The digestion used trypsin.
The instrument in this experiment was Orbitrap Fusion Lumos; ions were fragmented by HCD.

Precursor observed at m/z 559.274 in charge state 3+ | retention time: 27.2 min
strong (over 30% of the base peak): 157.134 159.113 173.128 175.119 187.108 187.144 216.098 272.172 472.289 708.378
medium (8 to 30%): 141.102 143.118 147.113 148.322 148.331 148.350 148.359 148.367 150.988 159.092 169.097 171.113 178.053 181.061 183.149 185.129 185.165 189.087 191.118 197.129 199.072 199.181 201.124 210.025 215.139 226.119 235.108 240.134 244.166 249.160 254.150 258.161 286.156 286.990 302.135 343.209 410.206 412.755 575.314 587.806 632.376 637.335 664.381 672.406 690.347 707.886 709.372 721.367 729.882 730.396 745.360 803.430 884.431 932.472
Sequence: SVDFTNKYYNTPAR (90%)
Explained intensity: 22%
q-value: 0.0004
Observed mass: 1674.800 Da
Interpreted peaks:
y1+	175.119
y3+	343.209
y6+	721.367
y7+	884.431
y12++	745.360
b2+	187.108
b3+	302.135
b2-H2O+	169.097
a2+	159.113